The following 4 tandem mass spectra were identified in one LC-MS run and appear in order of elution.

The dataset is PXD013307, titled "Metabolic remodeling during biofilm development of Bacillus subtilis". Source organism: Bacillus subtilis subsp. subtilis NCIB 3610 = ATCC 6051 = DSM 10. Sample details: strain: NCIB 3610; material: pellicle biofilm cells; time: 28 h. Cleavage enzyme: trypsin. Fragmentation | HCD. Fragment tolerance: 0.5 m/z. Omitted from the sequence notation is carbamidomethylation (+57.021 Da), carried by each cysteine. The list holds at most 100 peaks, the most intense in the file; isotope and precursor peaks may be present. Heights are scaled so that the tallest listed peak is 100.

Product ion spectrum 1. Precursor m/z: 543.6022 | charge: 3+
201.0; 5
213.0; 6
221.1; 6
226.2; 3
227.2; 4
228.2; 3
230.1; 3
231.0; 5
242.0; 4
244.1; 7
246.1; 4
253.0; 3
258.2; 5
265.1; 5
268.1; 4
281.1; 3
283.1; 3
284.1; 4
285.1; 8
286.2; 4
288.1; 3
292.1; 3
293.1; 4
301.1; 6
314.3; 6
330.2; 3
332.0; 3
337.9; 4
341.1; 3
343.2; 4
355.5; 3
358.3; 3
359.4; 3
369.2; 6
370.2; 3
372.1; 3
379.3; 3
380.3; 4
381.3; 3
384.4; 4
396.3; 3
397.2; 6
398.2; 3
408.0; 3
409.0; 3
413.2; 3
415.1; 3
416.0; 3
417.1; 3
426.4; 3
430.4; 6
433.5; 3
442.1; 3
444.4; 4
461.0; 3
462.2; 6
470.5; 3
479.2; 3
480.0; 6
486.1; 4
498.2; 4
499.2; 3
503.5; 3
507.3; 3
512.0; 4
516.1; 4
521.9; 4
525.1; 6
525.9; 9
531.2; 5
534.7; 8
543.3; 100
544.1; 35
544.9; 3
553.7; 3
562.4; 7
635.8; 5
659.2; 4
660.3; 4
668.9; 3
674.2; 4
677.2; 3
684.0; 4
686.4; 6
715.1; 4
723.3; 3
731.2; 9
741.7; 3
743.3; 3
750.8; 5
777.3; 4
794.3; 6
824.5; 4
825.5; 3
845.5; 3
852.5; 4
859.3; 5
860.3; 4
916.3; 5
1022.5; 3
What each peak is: 246.1 y2, 417.1 y4, 531.2 y5, 731.2 y7, 859.3 y8, 430.4 y8++, 1022.5 y9, 512.0 y9++, 562.4 y10++, 686.4 y12++, 750.8 y13++, 230.1 a3
Putative peptide: GAETFTYKAENGNVK [99%]

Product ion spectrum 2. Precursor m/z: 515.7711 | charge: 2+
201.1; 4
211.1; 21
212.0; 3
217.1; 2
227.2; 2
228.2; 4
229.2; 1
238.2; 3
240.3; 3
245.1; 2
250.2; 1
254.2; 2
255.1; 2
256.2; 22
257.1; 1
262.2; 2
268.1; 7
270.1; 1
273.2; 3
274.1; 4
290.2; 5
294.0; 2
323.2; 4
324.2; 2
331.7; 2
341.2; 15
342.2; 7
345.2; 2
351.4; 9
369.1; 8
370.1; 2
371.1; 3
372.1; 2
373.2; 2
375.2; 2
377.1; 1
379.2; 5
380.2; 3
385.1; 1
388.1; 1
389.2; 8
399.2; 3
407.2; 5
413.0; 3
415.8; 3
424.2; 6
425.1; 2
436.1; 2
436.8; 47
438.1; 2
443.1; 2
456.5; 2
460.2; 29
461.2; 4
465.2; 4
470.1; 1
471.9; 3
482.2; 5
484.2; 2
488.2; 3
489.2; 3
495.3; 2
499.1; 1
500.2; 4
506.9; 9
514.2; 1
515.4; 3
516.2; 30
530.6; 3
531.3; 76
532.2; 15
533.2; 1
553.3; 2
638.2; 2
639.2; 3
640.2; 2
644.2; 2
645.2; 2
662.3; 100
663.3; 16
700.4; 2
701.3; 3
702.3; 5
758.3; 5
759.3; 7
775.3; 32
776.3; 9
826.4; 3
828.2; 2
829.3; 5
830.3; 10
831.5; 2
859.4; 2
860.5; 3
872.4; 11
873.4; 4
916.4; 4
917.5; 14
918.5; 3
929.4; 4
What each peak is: 290.2 y2, 389.2 y3, 460.2 y4, 531.3 y5, 662.3 y6, 775.3 y7, 872.4 y8, 436.8 y8++, 929.4 y9, 256.2 b3, 369.1 b4, 500.2 b5, 371.1 y3-H2O, 645.2 y6-NH3, 482.2 b5-H2O, 553.3 b6-H2O, 228.2 a3, 341.2 a4, 506.9 prec-H2O++, 370.1 b4 13C, 461.2 y4 13C, 532.2 y5 13C, 663.3 y6 13C, 776.3 y7 13C, 873.4 y8 13C
Putative peptide: TGPLMAAVDR [99%]

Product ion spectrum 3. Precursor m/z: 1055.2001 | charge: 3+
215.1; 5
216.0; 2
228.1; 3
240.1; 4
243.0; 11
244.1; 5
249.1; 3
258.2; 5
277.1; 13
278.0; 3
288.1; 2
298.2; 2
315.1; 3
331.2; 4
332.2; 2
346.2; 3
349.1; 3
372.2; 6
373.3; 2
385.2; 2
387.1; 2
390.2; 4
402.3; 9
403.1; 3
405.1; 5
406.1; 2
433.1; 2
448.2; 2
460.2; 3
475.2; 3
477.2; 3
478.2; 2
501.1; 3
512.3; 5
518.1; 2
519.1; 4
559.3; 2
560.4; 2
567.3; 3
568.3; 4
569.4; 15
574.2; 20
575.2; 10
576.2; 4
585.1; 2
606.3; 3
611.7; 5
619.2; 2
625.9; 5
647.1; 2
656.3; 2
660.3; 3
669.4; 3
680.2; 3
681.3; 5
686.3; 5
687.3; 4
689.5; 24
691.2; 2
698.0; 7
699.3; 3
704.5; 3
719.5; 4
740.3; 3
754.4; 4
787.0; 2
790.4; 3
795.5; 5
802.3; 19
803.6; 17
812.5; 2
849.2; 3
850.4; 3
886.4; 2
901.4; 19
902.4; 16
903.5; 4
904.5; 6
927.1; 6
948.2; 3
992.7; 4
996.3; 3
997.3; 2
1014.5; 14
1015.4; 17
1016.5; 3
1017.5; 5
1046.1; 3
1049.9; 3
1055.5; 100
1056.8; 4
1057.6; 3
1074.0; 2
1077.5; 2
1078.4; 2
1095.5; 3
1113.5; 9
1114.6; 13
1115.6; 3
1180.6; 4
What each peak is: 475.2 y5, 606.3 y6, 719.5 y7, 790.4 y8, 904.5 y9, 1017.5 y10, 1180.6 y11, 1014.5 y19++, 886.4 b9, 569.4 b11++, 625.9 b12++, 669.4 b13++, 698.0 b14++, 927.1 b18++, 992.7 b19++, 1074.0 b20++
Putative peptide: KGSGLNVETHNISGITDEMYLNALMTAGVK [99%]

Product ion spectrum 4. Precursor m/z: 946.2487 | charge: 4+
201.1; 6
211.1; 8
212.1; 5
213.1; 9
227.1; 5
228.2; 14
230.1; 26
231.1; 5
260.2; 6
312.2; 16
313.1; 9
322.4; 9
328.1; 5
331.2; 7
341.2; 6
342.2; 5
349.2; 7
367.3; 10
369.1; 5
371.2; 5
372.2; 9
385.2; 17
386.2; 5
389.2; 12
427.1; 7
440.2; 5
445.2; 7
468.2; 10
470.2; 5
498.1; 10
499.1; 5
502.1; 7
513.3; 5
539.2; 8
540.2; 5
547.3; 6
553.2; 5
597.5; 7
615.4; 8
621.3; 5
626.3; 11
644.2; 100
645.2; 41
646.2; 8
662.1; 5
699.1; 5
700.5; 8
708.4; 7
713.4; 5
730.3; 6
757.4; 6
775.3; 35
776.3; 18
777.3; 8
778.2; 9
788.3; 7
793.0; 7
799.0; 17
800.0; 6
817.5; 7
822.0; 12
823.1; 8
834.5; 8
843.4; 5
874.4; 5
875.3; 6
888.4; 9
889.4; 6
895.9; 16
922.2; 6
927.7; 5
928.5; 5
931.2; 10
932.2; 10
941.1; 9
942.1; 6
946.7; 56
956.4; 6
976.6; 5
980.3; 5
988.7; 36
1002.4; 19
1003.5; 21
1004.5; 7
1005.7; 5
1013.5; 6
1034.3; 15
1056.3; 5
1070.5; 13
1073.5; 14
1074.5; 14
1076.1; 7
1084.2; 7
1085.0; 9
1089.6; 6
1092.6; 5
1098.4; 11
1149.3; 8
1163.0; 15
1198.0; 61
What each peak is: 260.2 y2, 389.2 y3, 547.3 y5, 644.2 y6, 775.3 y7, 888.4 y8, 1002.4 y9, 1073.5 y10, 1070.5 y19++, 228.2 b2, 539.2 b5, 367.3 b7++, 822.0 b15++, 931.2 b17++, 1198.0 b22++, 799.0 b22+++, 371.2 y3-H2O, 372.2 y3-NH3, 626.3 y6-H2O, 211.1 b2-NH3, 1098.4 b30+++ or b20++, 645.2 y6 13C, 776.3 y7 13C, 889.4 y8 13C
Putative peptide: VKPLTPPDRPVLSIEFANYGQAEWANLMPGTEIK [99%]